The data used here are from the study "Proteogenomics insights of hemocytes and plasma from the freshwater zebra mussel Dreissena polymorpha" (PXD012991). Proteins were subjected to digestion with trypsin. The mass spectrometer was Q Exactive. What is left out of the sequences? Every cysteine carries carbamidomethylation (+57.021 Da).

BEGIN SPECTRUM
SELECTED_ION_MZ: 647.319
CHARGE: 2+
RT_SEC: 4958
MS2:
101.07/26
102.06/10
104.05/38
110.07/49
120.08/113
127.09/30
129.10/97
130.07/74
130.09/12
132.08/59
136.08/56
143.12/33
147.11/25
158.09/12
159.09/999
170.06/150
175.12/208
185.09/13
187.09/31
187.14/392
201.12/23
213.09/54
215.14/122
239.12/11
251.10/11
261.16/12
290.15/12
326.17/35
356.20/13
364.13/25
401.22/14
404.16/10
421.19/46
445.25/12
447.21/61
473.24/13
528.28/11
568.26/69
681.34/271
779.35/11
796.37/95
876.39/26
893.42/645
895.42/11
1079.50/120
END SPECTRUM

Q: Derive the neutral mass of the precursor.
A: Multiplying (m/z − 1.00728) by 2 gives a neutral mass of 1292.623 Da.

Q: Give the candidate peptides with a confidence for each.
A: TLWPDLFMDR (firm)

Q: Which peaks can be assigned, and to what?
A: 104.05 = immonium M, 120.08 = immonium F, 158.09 = y1-NH3, 159.09 = immonium W, 175.12 = y1, 185.09 = PD-CO internal, 187.14 = a2, 213.09 = PD internal, 215.14 = b2, 261.16 = LF internal, 290.15 = y2, 326.17 = PDL internal, 401.22 = b3, 404.16 = y3-NH3, 421.19 = y3, 447.21 = y7 2+, 473.24 = PDLF internal, 568.26 = y4, 681.34 = y5, 796.37 = y6, 876.39 = y7-NH3, 893.42 = y7, 1079.50 = y8

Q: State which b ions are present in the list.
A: b2 and b3.

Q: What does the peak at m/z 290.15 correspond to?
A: At m/z 290.15: y2, corresponding to the last 2 residues (DR), charge 1+.

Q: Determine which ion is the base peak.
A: The peak at m/z 159.09 belongs to immonium W, i.e. the immonium ion of tryptophan.